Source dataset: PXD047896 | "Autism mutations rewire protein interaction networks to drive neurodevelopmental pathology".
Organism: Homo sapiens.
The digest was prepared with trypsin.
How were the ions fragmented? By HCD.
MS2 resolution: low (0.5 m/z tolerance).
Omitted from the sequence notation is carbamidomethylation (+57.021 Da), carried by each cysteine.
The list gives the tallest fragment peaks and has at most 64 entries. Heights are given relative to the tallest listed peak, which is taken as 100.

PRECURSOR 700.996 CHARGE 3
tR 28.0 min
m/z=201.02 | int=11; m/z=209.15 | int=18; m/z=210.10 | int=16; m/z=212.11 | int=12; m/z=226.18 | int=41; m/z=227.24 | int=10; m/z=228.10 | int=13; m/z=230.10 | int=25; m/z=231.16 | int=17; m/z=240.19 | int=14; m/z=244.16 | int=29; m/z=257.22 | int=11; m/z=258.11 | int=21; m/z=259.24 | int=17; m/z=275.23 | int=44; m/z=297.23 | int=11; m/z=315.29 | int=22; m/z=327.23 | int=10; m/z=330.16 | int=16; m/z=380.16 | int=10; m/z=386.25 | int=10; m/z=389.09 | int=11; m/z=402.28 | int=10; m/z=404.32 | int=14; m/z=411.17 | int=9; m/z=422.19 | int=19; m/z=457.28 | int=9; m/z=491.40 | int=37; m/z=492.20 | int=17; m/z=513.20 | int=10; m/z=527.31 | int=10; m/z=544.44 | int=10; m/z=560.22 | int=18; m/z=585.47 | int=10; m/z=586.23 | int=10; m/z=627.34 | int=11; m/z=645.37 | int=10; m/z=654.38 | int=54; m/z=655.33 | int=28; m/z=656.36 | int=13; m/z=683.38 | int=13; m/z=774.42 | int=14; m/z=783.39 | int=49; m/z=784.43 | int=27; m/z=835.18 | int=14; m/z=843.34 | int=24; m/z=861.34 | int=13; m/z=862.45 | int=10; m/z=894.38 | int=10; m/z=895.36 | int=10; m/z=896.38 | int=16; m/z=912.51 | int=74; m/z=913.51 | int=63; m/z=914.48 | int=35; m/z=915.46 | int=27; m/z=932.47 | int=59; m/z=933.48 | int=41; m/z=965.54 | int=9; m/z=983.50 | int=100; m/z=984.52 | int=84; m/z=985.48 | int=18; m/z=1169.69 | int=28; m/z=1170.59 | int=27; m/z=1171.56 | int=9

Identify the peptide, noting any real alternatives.
1) DKATQTESAWAEEYSEKK (confidence 0.99)

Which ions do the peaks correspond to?
| m/z | ion |
|---|---|
| 226.18 | b2-18 |
| 244.16 | b2 |
| 257.22 | y2-18 |
| 275.23 | y2 |
| 297.23 | b3-18 |
| 315.29 | b3 |
| 386.25 | y3-18 |
| 404.32 | y3 |
| 491.40 | y4 |
| 527.31 | b5-17 |
| 544.44 | b5 |
| 585.47 | y9^2 |
| 627.34 | b6-18 |
| 645.37 | b6 |
| 654.38 | y5 |
| 655.33 | y5 M+1 |
| 774.42 | b7 |
| 783.39 | y6 |
| 784.43 | y6 M+1 |
| 843.34 | y14^2 or b8-18 |
| 861.34 | b8 |
| 894.38 | y15^2 or y7-18 |
| 912.51 | y7 |
| 932.47 | b9 |
| 933.48 | b9 M+1 |
| 983.50 | y8 |
| 1169.69 | y9 |

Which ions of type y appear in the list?
y2, y3, y4, y5, y6, y7, y8 and y9.

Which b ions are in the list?
b2, b3, b5, b6, b7, b8 and b9.